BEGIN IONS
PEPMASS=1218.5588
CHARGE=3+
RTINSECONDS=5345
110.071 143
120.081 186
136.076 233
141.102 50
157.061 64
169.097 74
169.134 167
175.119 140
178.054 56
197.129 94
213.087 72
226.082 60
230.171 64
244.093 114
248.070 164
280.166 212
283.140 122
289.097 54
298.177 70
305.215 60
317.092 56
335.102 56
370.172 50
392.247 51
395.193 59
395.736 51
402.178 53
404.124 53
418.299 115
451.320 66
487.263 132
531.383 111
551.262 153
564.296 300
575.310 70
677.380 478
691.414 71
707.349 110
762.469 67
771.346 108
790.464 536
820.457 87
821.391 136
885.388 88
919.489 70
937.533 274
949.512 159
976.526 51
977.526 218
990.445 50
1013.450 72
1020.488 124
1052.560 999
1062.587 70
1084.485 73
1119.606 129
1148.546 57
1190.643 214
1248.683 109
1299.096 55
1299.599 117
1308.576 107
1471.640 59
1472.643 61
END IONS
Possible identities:
1. [TMTpro]-SGDLIFDPVTAFDSGEYYC[Carbamidomethyl]QAQNGYGTAM[Oxidation]R	highly likely
PTMs: a TMTpro tag on the N-terminus, carbamidomethylation on C19 and oxidation on M29 | Formula: C153[13C]7H234N38[15N]2O54S2 | Theoretical neutral mass: 3652.6411 Da | Intensity explained: 65% | Bond coverage: 13 of 29 | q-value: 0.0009 | Source protein: Junctional adhesion molecule A (F11r, O88792) | Protein positions: 194-223 | Taxon: Mus musculus | Observed mass: 3652.655 Da | Stretches of unproven order: G2-D3, P8-V9, T10-Q20, G24-Y25, G26-M29
Identified fragments: 1052.560 b(7); 790.464 b(5); 677.380 b(4); 564.296 b(3); 937.533 b(6); 136.076 Y immonium; 280.166 internal PVT-H2O; 120.081 F immonium; 169.134 internal PV-CO; 551.262 y(5); 175.119 y(1); 821.391 y(8)-CH4SO; 487.263 y(5)-CH4SO; 1020.488 y(10)-CH4SO; 707.349 y(7)-CH4SO; 1248.683 b(9); 771.346 y(7); 1308.576 y(12)-CH4SO; 197.129 internal PV; 885.388 y(8); 1084.485 y(10); 1013.450 y(9); 213.087 internal DP; 298.177 internal PVT; 762.469 a(5); 1472.643 y(13)-CH4SO isotope; 305.215 intact tag; 1471.640 y(13)-CH4SO; 1148.546 y(11)-CH4SO; 289.097 internal C[Carbamidomethyl]Q; 392.247 b(1)

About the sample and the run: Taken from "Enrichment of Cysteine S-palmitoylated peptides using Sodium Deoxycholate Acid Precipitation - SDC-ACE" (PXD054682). Species listed for the study: Acyrthosiphon pisum and Mus musculus. Recorded for this sample: material: tissue membrane protein fraction (pooled TMT mix of six tissues); tmt channels: kidney, heart, brain, liver, brown adipose tissue, white adipose tissue (2 replicates each), tissue mixture; extract: SDC-ACE enriched de-palmitoylated peptides; method: TMTpro labelling, high pH RP fractionation, Orbitrap Exploris 480, HCD; fraction: high pH fraction 04. Cleaved with trypsin. Peptide fragmentation: HCD.